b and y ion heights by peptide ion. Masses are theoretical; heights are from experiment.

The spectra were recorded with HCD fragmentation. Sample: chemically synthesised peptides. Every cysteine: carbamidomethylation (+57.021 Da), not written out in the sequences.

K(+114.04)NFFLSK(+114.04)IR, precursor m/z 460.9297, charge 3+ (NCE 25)
175.119	0.060 "y1",
265.674	0.020 "y3^2",
288.203	0.180 "y2",
309.190	0.150 "y4^2",
326.166	0.020 "b4^2",
357.188	0.080 "b2",
365.732	0.100 "y5^2",
382.708	0.010 "b5^2",
439.266	0.020 "y6^2",
504.257	0.320 "b3",
512.801	0.010 "y7^2",
530.341	0.190 "y3",
547.293	0.010 "b7^2",
617.373	1.000 "y4",
651.325	0.460 "b4",
730.457	0.440 "y5",
764.409	0.100 "b5",
851.441	0.020 "b6",
877.525	0.070 "y6",
1138.637	0.010 "y8"

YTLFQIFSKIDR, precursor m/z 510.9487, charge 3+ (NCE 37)
175.119	0.450 "y1",
265.118	0.150 "b2",
290.146	0.080 "y2",
309.682	0.030 "y5^2",
383.216	0.090 "y6^2",
403.230	0.220 "y3",
439.758	0.040 "y7^2",
503.788	0.120 "y8^2",
531.325	0.140 "y4",
577.322	0.310 "y9^2",
618.357	0.500 "y5",
633.864	0.140 "y10^2",
684.388	0.030 "y11^2",
765.425	1.000 "y6",
766.413	0.390 "b6",
878.509	0.760 "y7",
1006.568	0.420 "y8",
1153.636	0.220 "y9"

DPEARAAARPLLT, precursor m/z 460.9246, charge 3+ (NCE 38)
120.066	0.530 "y1",
213.087	0.090 "b2",
233.150	0.070 "y2",
342.130	0.030 "b3",
443.286	0.020 "y4",
469.744	0.020 "b9^2",
484.804	0.040 "y9^2",
520.322	0.610 "y10^2",
574.812	0.100 "b11^2",
584.844	1.000 "y11^2",
599.388	0.020 "y5",
633.370	0.190 "y12^2",
670.425	0.050 "y6",
741.462	0.050 "y7",
812.499	0.100 "y8"

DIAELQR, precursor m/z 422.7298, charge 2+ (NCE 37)
175.119	0.760 "y1",
229.118	0.230 "b2",
300.155	0.030 "b3",
303.178	0.090 "y2",
416.262	0.350 "y3",
545.304	0.250 "y4",
616.341	1.000 "y5",
729.425	0.020 "y6"

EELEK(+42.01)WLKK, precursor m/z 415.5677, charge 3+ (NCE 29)
147.113	0.510 "y1",
194.650	0.020 "y3^2",
259.092	0.040 "b2",
275.208	0.380 "y2",
287.689	0.070 "y4^2",
372.742	0.640 "y5^2",
388.292	0.240 "y3",
437.263	0.640 "y6^2",
493.805	1.000 "y7^2",
558.327	0.050 "y8^2",
574.371	0.380 "y4",
744.477	0.330 "y5",
873.519	0.220 "y6"

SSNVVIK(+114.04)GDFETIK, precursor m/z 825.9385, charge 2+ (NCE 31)
147.113	0.110 "y1",
175.071	0.070 "b2",
260.197	0.090 "y2",
289.114	0.520 "b3",
361.245	0.110 "y3",
388.183	0.960 "b4",
487.251	0.470 "b5",
490.287	0.070 "y4",
526.275	0.060 "y8^2",
582.817	0.200 "y9^2",
600.335	0.110 "b6",
632.351	0.100 "y10^2",
637.356	0.260 "y5",
681.885	0.050 "y11^2",
752.383	0.110 "y6",
809.404	0.940 "y7",
842.473	0.070 "b7",
1051.542	0.970 "y8",
1164.626	1.000 "y9",
1263.694	0.820 "y10",
1362.763	0.080 "y11"

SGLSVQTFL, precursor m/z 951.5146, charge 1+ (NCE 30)
132.102	0.059 "y1",
145.061	0.078 "b2",
258.145	0.765 "b3",
279.170	0.588 "y2",
345.177	1.000 "b4",
380.218	0.216 "y3",
444.245	0.647 "b5",
508.277	0.529 "y4",
572.304	0.373 "b6",
673.352	0.412 "b7",
820.420	0.157 "b8"

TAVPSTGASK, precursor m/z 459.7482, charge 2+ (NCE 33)
147.113	0.020 "y1",
173.092	0.690 "b2",
234.145	0.060 "y2",
272.160	0.060 "b3",
305.182	0.030 "y3",
324.172	0.280 "y7^2",
362.203	0.070 "y4",
373.706	0.020 "y8^2",
463.251	0.130 "y5",
550.283	0.170 "y6",
647.336	1.000 "y7",
746.404	0.110 "y8",
817.441	0.010 "y9"

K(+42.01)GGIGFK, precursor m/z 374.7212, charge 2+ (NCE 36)
147.113	0.950 "y1",
228.134	0.540 "b2",
285.156	1.000 "b3",
294.181	0.490 "y2",
351.203	0.840 "y3",
455.261	0.040 "b5",
464.287	0.120 "y4",
521.308	0.180 "y5",
578.330	0.890 "y6"

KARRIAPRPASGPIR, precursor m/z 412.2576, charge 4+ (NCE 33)
175.119	0.576 "y1",
193.132	0.120 "y3^2",
221.642	0.054 "y4^2",
256.674	0.196 "b4^2",
265.158	0.011 "y5^2",
288.203	0.076 "y2",
313.216	0.022 "b5^2",
317.210	0.239 "b8^3",
348.735	0.054 "b6^2",
349.203	0.087 "y7^2",
349.561	0.011 "b9^3",
356.240	0.022 "b3",
385.256	0.217 "y3",
397.261	0.076 "b7^2",
402.251	0.098 "b11^3",
421.258	1.000 "b12^3",
427.254	0.033 "y8^2",
430.930	0.076 "y12^3",
442.277	0.337 "y4",
453.609	0.511 "b13^3",
475.312	0.054 "b8^2",
475.780	0.337 "y9^2",
482.964	0.033 "y13^3",
491.304	0.261 "b14^3",
506.643	0.065 "y14^3",
511.299	0.239 "y10^2",
529.309	0.478 "y5",
567.841	0.283 "y11^2",
600.346	0.152 "y6",
631.384	0.196 "b12^2",
697.399	0.228 "y7"

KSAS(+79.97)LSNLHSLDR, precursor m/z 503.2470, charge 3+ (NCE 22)
175.119	0.290 "y1",
216.134	0.060 "b2",
290.146	0.040 "y2",
314.164	0.480 "y5^2",
370.706	0.120 "y6^2",
403.230	0.130 "y3",
427.728	0.120 "y7^2",
490.262	1.000 "y4",
509.740	0.730 "b9^2",
527.786	0.410 "y9^2",
553.255	0.130 "b10^2",
611.285	0.130 "y10^2",
627.321	0.510 "y5",
646.803	0.130 "y11^2",
654.286	0.050 "b6",
667.311	0.390 "b12^2",
690.319	0.980 "y12^2",
768.329	0.260 "b7",
881.413	0.210 "b8"

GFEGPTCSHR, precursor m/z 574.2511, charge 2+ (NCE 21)
205.097	0.667 "b2",
407.685	1.000 "y7^2",
472.206	1.000 "y8^2",
757.341	0.667 "y6",
814.362	1.000 "y7"

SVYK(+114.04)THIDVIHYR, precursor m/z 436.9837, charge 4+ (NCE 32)
175.119	0.180 "y1",
187.108	0.300 "b2",
238.124	0.290 "y3^2",
294.666	0.100 "y4^2",
338.182	0.340 "y2",
344.200	0.120 "y5^2",
351.526	0.030 "y8^3",
385.209	0.030 "y9^3",
401.714	0.070 "y6^2",
424.231	0.030 "b10^3",
458.256	0.080 "y7^2",
465.921	0.030 "y10^3",
472.253	0.080 "b7^2",
475.241	1.000 "y3",
520.276	0.270 "y11^3",
526.785	0.380 "y8^2",
577.309	0.540 "y9^2",
588.325	0.530 "y4",
687.394	0.390 "y5",
698.378	0.250 "y10^2",
779.910	0.040 "y11^2",
802.421	0.780 "y6",
915.505	0.430 "y7",
943.500	0.020 "b7",
1052.564	0.080 "y8",
1058.526	0.010 "b8",
1153.611	0.080 "y9"

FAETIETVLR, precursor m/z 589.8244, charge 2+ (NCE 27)
175.119	0.100 "y1",
219.113	0.940 "b2",
288.203	0.120 "y2",
348.155	0.310 "b3",
365.727	0.040 "y6^2",
387.271	0.100 "y3",
416.250	0.020 "y7^2",
449.203	0.200 "b4",
480.772	0.070 "y8^2",
488.319	0.360 "y4",
516.290	0.040 "y9^2",
562.287	0.060 "b5",
617.362	1.000 "y5",
691.330	0.020 "b6",
730.446	0.550 "y6",
831.493	0.790 "y7",
960.536	0.830 "y8",
1031.573	0.220 "y9"